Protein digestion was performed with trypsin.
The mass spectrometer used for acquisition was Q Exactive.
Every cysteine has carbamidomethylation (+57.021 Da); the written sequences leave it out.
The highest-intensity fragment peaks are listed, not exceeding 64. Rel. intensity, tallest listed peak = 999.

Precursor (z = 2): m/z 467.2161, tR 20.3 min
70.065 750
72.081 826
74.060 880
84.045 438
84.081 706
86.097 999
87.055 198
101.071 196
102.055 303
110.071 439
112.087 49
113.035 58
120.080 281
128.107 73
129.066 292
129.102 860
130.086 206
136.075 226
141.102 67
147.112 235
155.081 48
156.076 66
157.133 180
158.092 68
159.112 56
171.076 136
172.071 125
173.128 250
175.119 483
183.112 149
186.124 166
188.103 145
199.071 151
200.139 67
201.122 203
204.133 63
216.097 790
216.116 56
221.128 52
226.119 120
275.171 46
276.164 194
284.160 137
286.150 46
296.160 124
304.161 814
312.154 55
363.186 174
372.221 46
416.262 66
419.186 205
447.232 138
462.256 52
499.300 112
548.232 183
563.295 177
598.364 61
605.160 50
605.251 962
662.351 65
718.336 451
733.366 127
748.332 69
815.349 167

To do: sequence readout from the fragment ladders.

Precursor at m/z 467.2161 and 2+, hence neutral mass 932.418 Da.

In the y series, reading runs from the C-terminus and begins at water plus a proton (19.018):
y1 175.119: +156.101 = R
y2 304.161: +129.042 = E
y3 419.186: +115.025 = D
y4 548.232: +129.046 = E
y5 605.251: +57.019 = G
y6 718.336: +113.085 = L/I
From the end of the y ladder to the whole peptide (MH+): 215.09 = perhaps N + T, or Q + S (order unknown)

These singly charged ions give only part of the sequence: [gap 215.09]LGEDER. L is written for L/I.

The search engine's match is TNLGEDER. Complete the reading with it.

215.09: TN, 215.091 by calculation
Calculated mass 932.420 Da; observed 932.418 Da.

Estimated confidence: 0.99
Fragment ions:
a1 74.060
imm(E-H2O) 84.045
imm(L/I) 86.097
imm(N) 87.055
imm(E) 102.055
imm(R-NH3) 112.087
y1-NH3 158.092
y1 175.119
a2 188.103
b2-NH3 199.071
b2 216.097
y2-H2O 286.150
y2 304.161
b3-NH3 312.154
y3 419.186
y4 548.232
y5 605.251
y6 718.336
y7-NH3 815.349